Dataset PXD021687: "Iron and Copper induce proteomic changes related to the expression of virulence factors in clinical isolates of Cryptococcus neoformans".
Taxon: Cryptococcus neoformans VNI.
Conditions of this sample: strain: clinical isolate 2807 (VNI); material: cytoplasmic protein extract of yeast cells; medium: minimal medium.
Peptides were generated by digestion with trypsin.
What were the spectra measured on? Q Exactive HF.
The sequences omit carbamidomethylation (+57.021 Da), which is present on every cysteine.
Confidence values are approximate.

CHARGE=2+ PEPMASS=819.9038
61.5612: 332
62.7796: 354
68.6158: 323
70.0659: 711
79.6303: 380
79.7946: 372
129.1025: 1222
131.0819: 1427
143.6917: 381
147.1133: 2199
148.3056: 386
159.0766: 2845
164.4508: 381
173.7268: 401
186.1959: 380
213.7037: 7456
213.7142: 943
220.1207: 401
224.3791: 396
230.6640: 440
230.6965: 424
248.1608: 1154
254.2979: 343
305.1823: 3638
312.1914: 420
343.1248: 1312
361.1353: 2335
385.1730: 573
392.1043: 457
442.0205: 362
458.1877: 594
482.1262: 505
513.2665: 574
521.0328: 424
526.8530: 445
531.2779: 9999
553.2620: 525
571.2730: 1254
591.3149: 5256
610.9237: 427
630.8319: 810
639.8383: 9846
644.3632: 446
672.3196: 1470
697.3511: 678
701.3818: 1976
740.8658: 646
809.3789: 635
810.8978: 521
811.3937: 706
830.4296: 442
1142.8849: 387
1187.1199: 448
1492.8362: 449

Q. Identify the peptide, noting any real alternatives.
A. SASDPLTHEGLPEGTK (secure, 99%)

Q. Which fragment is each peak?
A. 147.1133 y1; 248.1608 y2; 305.1823 y3; 531.2779 y5; 644.3632 y6; 701.3818 y7; 830.4296 y8; 591.3149 y11^2+; 639.8383 y12^2+; 697.3511 y13^2+; 740.8658 y14^2+; 159.0766 b2; 361.1353 b4; 458.1877 b5; 571.2730 b6; 672.3196 b7; 809.3789 b8; 129.1025 y1-18; 513.2665 y5-18; 630.8319 y12-18^2+; 343.1248 b4-18; 553.2620 b6-18; 131.0819 a2; 810.8978 p-18^2+; 811.3937 p-17^2+; 312.1914 int PLT; 385.1730 int PEGT; 70.0659 immonium P